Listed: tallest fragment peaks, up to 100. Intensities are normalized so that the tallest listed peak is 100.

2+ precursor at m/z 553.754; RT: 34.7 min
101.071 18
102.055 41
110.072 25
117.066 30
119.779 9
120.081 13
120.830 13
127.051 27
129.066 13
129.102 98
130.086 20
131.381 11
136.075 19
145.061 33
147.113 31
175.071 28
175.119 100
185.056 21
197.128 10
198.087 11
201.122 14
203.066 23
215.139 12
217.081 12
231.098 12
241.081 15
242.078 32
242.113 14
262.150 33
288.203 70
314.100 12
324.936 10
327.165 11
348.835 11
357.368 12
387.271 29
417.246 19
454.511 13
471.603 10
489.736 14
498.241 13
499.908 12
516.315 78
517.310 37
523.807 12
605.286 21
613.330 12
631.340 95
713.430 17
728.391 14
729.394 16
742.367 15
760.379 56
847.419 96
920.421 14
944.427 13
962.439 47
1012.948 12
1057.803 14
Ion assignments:
175.119 → y1 +R
288.203 → y2 +L
387.271 → y3 +V
516.315 → y4 +E
631.340 → y5 +D
760.379 → y6 +E
847.419 → y7 +S
962.439 → y8 +D
145.061 → b2 +GS
613.330 → y5-H2O
742.367 → y6-H2O
944.427 → y8-H2O
127.051 → b2-H2O
242.078 → b3-H2O
117.066 → a2
175.071 → SD-CO internal
185.056 → SD-H2O internal
203.066 → SD internal
217.081 → SE internal
102.055 → E immonium
Ranking:
* GSDSEDEVLR, probability 99%
Mods: none
Monoisotopic mass: 1105.4887 Da
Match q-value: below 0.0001
From protein: RNA polymerase-associated protein LEO1 (LEO1, Q8WVC0)
Residues: 276-285
Measured neutral mass: 1105.493 Da
Order not fixed by the main ion series: G1-S2

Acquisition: Species sampled: Homo sapiens. The sample: strain: VCaP; material: prostate cancer cell line. Proteolytic enzyme: trypsin. Setup: Q Exactive Plus, HCD.